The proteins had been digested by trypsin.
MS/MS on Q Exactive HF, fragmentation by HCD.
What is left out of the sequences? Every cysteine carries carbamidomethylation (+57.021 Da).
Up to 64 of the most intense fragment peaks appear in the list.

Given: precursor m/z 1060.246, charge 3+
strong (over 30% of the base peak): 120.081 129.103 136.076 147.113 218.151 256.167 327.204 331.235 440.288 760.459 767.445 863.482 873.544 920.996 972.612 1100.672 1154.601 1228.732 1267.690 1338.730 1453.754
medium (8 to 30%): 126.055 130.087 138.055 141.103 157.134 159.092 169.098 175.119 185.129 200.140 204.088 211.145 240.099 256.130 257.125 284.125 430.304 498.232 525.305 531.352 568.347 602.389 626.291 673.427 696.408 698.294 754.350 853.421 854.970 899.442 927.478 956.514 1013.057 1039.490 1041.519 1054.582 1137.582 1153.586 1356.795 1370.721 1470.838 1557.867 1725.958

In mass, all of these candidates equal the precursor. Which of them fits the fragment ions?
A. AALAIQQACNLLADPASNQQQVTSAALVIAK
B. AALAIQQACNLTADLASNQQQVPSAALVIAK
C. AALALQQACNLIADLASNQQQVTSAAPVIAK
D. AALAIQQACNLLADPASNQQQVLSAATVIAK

The answer is D, AALAIQQACNLLADPASNQQQVLSAATVIAK.

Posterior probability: 99%
Fragment ions: y(1)-H2O 129.103 | y(1)-NH3 130.087 | internal PA-CO 141.103 | y(1) 147.113 | internal AL-CO 157.134 | internal PA 169.098 | internal AL 185.129 | y(2)-H2O 200.140 | y(2) 218.151 | internal PAS 256.130 | b(3) 256.167 | internal QQ 257.125 | internal ADP 284.125 | b(4) 327.204 | y(3) 331.235 | y(4) 430.304 | b(5) 440.288 | internal PASNQ 498.232 | y(5) 531.352 | b(6) 568.347 | y(6) 602.389 | internal PASNQQ 626.291 | y(7) 673.427 | b(7) 696.408 | y(8) 760.459 | b(8) 767.445 | y(17)-NH3^2 854.970 | y(17)^2 863.482 | y(9) 873.544 | y(18)^2 920.996 | b(9) 927.478 | y(19)^2 956.514 | y(10) 972.612 | y(20)^2 1013.057 | b(10) 1041.519 | y(11) 1100.672 | b(11)-NH3 1137.582 | b(11) 1154.601 | y(12) 1228.732 | b(12) 1267.690 | b(13) 1338.730 | y(13) 1356.795 | b(14) 1453.754 | y(14) 1470.838 | y(15) 1557.867 | y(17) 1725.958